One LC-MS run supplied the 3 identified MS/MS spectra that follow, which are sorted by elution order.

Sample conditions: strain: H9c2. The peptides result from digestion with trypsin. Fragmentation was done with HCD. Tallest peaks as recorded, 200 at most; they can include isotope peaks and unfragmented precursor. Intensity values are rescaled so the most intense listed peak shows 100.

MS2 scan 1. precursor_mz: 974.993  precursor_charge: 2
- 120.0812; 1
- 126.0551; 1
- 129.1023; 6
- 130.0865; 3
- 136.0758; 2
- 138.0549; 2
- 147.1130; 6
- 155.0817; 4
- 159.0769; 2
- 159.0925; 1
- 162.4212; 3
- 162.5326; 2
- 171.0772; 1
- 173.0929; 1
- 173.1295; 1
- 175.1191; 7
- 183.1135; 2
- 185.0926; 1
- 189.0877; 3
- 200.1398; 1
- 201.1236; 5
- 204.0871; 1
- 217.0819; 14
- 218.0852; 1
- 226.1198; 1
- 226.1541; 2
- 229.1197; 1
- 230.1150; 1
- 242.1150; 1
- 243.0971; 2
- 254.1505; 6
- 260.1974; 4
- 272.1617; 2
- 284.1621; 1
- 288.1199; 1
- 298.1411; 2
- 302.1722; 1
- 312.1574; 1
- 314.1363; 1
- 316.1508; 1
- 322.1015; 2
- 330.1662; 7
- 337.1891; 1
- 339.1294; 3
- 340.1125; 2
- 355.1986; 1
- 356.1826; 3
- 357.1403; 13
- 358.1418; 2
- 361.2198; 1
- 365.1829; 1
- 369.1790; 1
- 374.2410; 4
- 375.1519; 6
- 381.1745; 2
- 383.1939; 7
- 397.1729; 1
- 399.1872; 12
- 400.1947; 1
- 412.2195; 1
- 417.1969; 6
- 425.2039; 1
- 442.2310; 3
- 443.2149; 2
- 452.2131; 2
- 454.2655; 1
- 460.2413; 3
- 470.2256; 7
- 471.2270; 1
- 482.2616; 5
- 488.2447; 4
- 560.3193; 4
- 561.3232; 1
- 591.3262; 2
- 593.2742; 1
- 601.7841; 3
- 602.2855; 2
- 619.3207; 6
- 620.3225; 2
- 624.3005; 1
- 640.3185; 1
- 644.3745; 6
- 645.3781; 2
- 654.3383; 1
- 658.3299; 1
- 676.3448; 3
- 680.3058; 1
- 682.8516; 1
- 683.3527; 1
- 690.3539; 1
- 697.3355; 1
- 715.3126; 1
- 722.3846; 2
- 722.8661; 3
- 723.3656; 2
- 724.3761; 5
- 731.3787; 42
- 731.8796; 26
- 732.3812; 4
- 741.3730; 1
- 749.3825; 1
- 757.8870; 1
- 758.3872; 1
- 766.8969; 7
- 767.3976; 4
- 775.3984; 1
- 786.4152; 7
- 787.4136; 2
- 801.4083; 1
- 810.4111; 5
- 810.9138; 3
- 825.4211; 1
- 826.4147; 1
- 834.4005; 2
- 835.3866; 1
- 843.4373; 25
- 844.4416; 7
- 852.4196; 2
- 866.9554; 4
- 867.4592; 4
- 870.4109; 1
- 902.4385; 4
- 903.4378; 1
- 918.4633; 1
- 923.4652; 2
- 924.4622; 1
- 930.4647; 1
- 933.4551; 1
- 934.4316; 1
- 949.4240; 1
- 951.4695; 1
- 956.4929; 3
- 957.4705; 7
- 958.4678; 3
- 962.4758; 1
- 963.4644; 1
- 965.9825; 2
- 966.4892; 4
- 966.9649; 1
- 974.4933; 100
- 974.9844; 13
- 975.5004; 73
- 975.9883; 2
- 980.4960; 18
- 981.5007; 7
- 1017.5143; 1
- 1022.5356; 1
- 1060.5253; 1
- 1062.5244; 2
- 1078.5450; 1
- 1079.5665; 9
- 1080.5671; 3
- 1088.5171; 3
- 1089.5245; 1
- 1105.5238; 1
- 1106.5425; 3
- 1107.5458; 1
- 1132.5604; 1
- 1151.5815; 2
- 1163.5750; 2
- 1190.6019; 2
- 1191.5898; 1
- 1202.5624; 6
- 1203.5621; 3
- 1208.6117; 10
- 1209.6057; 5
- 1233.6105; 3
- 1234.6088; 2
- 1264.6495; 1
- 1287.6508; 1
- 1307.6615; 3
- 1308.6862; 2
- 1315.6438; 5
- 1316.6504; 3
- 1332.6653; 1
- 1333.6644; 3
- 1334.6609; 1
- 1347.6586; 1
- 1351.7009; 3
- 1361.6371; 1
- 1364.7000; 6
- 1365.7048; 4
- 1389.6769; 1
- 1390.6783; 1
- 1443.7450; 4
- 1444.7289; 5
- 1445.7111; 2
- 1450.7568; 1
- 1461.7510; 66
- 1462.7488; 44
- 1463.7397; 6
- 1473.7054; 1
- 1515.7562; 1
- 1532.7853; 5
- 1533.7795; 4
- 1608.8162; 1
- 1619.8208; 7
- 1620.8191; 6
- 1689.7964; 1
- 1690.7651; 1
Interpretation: TDISAPGVEVHGPEWNLK
Match confidence: 99%
Calculated mass: 1947.9690 Da | Bonds covered: 15 of 17
Assigned peaks: y1 (147.1130) | y2 (260.1974) | y3 (374.2410) | y4 (560.3193) | y6 (786.4152) | y7 (843.4373) | y8 (980.4960) | y9 (1079.5665) | y10 (1208.6117) | y11++ (654.3383) | y12 (1364.7000) | y12++ (682.8516) | y13 (1461.7510) | y13++ (731.3787) | y14 (1532.7853) | y14++ (766.8969) | y15 (1619.8208) | y15++ (810.4111) | y16++ (866.9554) | b2 (217.0819) | b3 (330.1662) | b4 (417.1969) | b8 (741.3730) | b11 (1106.5425) | b12 (1163.5750) | b14 (1389.6769) | b16 (1689.7964) | y1-H2O (129.1023) | y1-NH3 (130.0865) | y7-H2O (825.4211) | y7-NH3 (826.4147) | y8-NH3 (963.4644) | y10-H2O (1190.6019) | y10-NH3 (1191.5898) | y12-NH3 (1347.6586) | y13-H2O (1443.7450) | y13-NH3 (1444.7289) | y13-NH3++ (722.8661) | y14-NH3 (1515.7562) | y14-H2O++ (757.8870) | y15-H2O++ (801.4083) | b3-H2O (312.1574) | b4-H2O (399.1872) | b5-H2O (470.2256) | b7-H2O (624.3005) | a2 (189.0877) | a3 (302.1722) | prec-H2O++ (965.9825) | int. PG (155.0817) | int. SA (159.0769) | int. IS-CO (173.1295) | int. IS-H2O (183.1135) | int. IS (201.1236) | int. APG (226.1198) | int. DI (229.1197) | int. PGV (254.1505) | int. ISA (272.1617) | int. DIS-H2O (298.1411) | int. DIS (316.1508) | int. PGVE (383.1939) | int. PGVEV (482.2616) | int. PGVEVH (619.3207) | imm. W (159.0925) | b2 13C (218.0852) | b4-H2O 13C (400.1947) | b5-H2O 13C (471.2270) | y4 13C (561.3232) | int. PGVEVH 13C (620.3225) | y12++ 13C (683.3527) | y13-NH3++ 13C (723.3656) | y13++ 13C (731.8796) | y13++ 13C2 (732.3812) | y14-H2O++ 13C (758.3872) | y14++ 13C (767.3976) | y6 13C (787.4136) | y15++ 13C (810.9138) | y7 13C (844.4416) | y16++ 13C (867.4592) | prec-H2O++ 13C (966.4892) | y8 13C (981.5007) | y9 13C (1080.5671) | b11 13C (1107.5458) | y10 13C (1209.6057) | y12 13C (1365.7048) | b14 13C (1390.6783) | y13 13C (1462.7488) | y13 13C2 (1463.7397) | y14 13C (1533.7795) | y15 13C (1620.8191)

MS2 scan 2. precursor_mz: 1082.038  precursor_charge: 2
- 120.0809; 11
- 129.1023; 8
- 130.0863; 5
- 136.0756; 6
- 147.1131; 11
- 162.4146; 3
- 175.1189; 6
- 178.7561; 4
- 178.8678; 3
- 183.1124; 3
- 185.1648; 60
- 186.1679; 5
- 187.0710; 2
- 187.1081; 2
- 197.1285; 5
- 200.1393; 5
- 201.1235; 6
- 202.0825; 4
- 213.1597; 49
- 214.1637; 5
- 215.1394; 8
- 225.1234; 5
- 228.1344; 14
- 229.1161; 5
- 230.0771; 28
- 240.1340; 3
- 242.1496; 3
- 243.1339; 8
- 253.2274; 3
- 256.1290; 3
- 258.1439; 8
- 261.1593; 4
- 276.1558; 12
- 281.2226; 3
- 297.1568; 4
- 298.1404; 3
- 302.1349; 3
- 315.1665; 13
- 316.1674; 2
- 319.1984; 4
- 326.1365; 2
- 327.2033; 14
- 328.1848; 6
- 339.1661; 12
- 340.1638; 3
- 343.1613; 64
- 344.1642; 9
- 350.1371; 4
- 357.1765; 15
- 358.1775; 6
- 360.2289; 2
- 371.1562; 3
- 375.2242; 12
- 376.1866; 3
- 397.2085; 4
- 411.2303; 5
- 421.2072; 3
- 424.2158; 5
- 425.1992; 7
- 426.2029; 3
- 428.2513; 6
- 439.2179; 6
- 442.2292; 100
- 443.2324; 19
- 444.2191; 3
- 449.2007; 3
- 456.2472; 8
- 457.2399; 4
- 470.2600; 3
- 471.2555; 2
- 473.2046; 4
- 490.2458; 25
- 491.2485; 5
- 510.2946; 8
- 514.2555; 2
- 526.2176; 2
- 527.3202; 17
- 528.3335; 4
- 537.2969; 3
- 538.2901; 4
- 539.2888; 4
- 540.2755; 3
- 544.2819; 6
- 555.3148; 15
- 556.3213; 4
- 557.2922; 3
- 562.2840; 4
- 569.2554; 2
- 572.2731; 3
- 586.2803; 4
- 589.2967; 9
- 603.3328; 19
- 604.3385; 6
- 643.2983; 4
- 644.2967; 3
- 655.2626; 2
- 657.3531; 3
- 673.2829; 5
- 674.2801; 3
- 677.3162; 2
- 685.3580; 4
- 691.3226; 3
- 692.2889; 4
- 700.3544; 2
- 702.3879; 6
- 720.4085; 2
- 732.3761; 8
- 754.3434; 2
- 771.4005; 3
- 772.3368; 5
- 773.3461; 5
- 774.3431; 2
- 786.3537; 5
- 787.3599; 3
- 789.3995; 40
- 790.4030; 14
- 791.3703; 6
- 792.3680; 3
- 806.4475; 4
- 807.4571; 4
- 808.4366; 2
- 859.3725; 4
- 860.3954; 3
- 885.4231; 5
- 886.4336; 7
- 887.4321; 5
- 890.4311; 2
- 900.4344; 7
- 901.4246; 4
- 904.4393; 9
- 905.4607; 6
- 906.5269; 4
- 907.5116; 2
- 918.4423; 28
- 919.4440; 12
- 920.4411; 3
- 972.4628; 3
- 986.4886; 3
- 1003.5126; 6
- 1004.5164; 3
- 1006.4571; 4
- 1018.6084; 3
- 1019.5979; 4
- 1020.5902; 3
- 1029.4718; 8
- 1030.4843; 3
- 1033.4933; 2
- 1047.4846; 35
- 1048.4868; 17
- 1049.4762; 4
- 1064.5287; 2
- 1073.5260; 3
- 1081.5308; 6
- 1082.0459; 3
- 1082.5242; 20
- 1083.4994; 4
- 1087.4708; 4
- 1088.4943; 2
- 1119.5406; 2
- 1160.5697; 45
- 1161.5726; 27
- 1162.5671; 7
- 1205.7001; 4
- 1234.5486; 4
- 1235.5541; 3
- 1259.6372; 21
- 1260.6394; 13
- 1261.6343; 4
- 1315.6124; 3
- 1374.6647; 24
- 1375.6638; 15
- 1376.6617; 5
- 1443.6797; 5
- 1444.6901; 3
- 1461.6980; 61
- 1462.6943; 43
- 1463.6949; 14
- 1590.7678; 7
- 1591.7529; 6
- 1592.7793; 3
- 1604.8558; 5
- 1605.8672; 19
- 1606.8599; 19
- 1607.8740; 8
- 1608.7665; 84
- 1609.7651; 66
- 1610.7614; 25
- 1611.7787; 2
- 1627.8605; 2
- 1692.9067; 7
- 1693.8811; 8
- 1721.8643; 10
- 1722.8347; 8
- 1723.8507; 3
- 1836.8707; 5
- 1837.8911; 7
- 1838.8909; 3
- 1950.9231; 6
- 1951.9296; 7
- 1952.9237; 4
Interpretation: VINDIFSDVLEEGELDVEK
Match confidence: 99%
Calculated mass: 2162.0631 Da | Bonds covered: 15 of 18
Assigned peaks: y1 (147.1131) | y2 (276.1558) | y3 (375.2242) | y4 (490.2458) | y5 (603.3328) | y6 (732.3761) | y8 (918.4423) | y9 (1047.4846) | y10 (1160.5697) | y11 (1259.6372) | y13 (1461.6980) | y14 (1608.7665) | y15 (1721.8643) | y16 (1836.8707) | y17 (1950.9231) | b2 (213.1597) | b3 (327.2033) | b4 (442.2292) | b5 (555.3148) | b6 (702.3879) | b8 (904.4393) | b9 (1003.5126) | y1-H2O (129.1023) | y1-NH3 (130.0863) | y2-H2O (258.1439) | y8-H2O (900.4344) | y8-NH3 (901.4246) | y9-H2O (1029.4718) | y10-NH3++ (572.2731) | y13-H2O (1443.6797) | y14-H2O (1590.7678) | b4-H2O (424.2158) | b4-NH3 (425.1992) | b5-NH3 (538.2901) | b6-NH3 (685.3580) | b7-H2O (771.4005) | b8-H2O (886.4336) | b9-NH3 (986.4886) | a2 (185.1648) | a5 (527.3202) | prec-NH3++ (1073.5260) | prec++ (1082.0459) | int. EG (187.0710) | int. IN-CO (200.1393) | int. ND-CO (202.0825) | int. IN (228.1344) | int. ND (230.0771) | int. IF (261.1593) | int. SDV (302.1349) | int. DVL (328.1848) | int. IND (343.1613) | int. FSD (350.1371) | int. DIF (376.1866) | int. FSDV (449.2007) | int. INDI (456.2472) | imm. F (120.0809) | a2 13C (186.1679) | b2 13C (214.1637) | int. IND 13C (344.1642) | b4-NH3 13C (426.2029) | b4 13C (443.2324) | y4 13C (491.2485) | b5 13C (556.3213) | y5 13C (604.3385) | b8-H2O 13C (887.4321) | y8 13C (919.4440) | y8 13C2 (920.4411) | b9 13C (1004.5164) | y9-H2O 13C (1030.4843) | y9 13C (1048.4868) | y10 13C (1161.5726) | y10 13C2 (1162.5671) | y11 13C (1260.6394) | y11 13C2 (1261.6343) | y13-H2O 13C (1444.6901) | y13 13C (1462.6943) | y13 13C2 (1463.6949) | y14 13C (1609.7651) | y14 13C2 (1610.7614) | y17 13C (1951.9296) | y17 13C2 (1952.9237)
Likely interfering peptide: EINLSPDSTSVIVSGLMVATK (2+), giving b2 (243.1339) | y3 (319.1984) | b3 (357.1765) | b4 (470.2600) | b5 (557.2922) | y8 (806.4475) | y16 (1604.8558)

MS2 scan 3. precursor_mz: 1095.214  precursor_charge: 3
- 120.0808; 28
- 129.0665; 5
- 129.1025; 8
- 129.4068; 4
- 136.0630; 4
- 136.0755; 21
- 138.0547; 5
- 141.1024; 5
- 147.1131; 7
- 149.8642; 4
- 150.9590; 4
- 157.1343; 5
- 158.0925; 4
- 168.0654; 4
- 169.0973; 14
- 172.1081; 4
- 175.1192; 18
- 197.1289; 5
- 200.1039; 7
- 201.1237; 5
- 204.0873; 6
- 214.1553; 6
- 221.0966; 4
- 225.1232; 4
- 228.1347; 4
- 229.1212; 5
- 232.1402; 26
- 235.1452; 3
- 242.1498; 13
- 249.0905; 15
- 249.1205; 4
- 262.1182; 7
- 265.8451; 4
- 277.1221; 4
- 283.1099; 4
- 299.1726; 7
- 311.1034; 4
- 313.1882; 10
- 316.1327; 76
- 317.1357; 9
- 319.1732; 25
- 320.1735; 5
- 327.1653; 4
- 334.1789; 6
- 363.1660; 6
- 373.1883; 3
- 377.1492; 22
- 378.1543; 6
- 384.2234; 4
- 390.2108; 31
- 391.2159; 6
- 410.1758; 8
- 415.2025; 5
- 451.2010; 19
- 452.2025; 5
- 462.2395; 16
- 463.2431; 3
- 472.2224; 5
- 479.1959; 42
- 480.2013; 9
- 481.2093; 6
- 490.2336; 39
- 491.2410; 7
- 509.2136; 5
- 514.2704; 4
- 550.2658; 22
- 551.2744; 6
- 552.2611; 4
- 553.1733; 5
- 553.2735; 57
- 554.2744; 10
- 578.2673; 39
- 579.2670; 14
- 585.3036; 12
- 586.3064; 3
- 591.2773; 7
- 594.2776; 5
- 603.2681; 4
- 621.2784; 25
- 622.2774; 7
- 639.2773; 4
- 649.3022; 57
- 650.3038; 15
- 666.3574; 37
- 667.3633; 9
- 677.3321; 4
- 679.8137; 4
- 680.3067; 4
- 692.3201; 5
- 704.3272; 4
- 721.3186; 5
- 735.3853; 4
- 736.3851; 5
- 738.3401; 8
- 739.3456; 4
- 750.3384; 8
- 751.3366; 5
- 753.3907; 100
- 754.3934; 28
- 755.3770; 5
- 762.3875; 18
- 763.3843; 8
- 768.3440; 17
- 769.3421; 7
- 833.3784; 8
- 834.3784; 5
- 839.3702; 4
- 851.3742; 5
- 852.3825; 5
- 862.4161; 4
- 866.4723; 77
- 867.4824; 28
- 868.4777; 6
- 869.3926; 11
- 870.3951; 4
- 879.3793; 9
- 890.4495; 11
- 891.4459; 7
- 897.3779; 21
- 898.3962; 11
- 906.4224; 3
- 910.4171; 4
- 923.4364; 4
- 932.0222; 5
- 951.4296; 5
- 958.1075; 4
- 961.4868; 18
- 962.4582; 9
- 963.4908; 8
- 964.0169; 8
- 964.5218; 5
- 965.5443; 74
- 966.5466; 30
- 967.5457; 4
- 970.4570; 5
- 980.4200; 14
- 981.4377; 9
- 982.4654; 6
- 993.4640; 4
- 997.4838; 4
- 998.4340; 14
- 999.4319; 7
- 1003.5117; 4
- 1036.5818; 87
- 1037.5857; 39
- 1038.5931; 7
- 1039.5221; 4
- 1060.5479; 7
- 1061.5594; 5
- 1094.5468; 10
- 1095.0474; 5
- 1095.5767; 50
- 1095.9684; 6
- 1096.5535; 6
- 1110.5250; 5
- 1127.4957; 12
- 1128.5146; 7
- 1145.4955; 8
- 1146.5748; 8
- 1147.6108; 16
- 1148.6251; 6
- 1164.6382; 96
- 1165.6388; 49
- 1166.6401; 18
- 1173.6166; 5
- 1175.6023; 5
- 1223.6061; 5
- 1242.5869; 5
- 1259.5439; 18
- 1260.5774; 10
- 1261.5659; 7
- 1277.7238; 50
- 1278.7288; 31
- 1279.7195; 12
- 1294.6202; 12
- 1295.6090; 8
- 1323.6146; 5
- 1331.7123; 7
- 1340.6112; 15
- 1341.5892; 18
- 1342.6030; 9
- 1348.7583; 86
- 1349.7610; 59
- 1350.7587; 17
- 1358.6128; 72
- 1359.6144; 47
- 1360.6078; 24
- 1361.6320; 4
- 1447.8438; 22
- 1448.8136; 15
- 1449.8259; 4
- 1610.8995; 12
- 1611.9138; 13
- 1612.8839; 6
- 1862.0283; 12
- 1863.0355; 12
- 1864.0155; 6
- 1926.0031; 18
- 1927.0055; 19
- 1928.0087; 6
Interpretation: M[Oxidation]TQIMFETFNVPAM[Oxidation]YVAIQAVLSLYASGR
Match confidence: 99%
Calculated mass: 3282.6127 Da | Bonds covered: 24 of 28
Assigned peaks: y1 (175.1192) | y2 (232.1402) | y3 (319.1732) | y4 (390.2108) | y5 (553.2735) | y6 (666.3574) | y7 (753.3907) | y8 (866.4723) | y9 (965.5443) | y10 (1036.5818) | y11 (1164.6382) | y12 (1277.7238) | y13 (1348.7583) | y15 (1610.8995) | y18 (1926.0031) | b2 (249.0905) | b3 (377.1492) | b4 (490.2336) | b5 (621.2784) | b6 (768.3440) | b7 (897.3779) | b8 (998.4340) | b9 (1145.4955) | b10 (1259.5439) | b11 (1358.6128) | y1-NH3 (158.0925) | y7-H2O (735.3853) | y11-NH3 (1147.6108) | y18-CH4SO (1862.0283) | b4-H2O (472.2224) | b5-H2O (603.2681) | b6-H2O (750.3384) | b7-H2O (879.3793) | b8-H2O (980.4200) | b9-H2O (1127.4957) | b11-CH4SO (1294.6202) | b11-H2O (1340.6112) | b11-NH3 (1341.5892) | a2 (221.0966) | a4 (462.2395) | a7 (869.3926) | int. PA-CO (141.1024) | int. PA (169.0973) | int. QA-CO (172.1081) | int. VP (197.1289) | int. QA (200.1039) | int. LS (201.1237) | int. QI-CO (214.1553) | int. QI (242.1498) | int. FN (262.1182) | int. QAV (299.1726) | int. AIQ (313.1882) | int. PAM[Oxidation] (316.1327) | int. YVA (334.1789) | int. TFN (363.1660) | int. QIM (373.1883) | int. AIQA (384.2234) | int. M[Oxidation]YV (410.1758) | int. VPAM[Oxidation] (415.2025) | int. PAM[Oxidation]Y (479.1959) | int. AM[Oxidation]YV (481.2093) | int. PAM[Oxidation]YV (578.2673) | int. PAM[Oxidation]YVA (649.3022) | imm. F (120.0808) | imm. Y (136.0755) | int. PAM[Oxidation] 13C (317.1357) | y3 13C (320.1735) | b3 13C (378.1543) | y4 13C (391.2159) | a4 13C (463.2431) | int. PAM[Oxidation]Y 13C (480.2013) | b4 13C (491.2410) | y5 13C (554.2744) | int. PAM[Oxidation]YV 13C (579.2670) | b5 13C (622.2774) | int. PAM[Oxidation]YVA 13C (650.3038) | y6 13C (667.3633) | b6-H2O 13C (751.3366) | y7 13C (754.3934) | b6 13C (769.3421) | y8 13C (867.4824) | a7 13C (870.3951) | y9 13C (966.5466) | y9 13C2 (967.5457) | b8 13C (999.4319) | y10 13C (1037.5857) | y10 13C2 (1038.5931) | y11 13C (1165.6388) | y11 13C2 (1166.6401) | y12 13C (1278.7288) | b11-NH3 13C (1342.6030) | y13 13C (1349.7610) | y13 13C2 (1350.7587) | b11 13C (1359.6144) | b11 13C2 (1360.6078) | y15 13C (1611.9138) | y18-CH4SO 13C (1863.0355) | y18 13C (1927.0055) | y18 13C2 (1928.0087)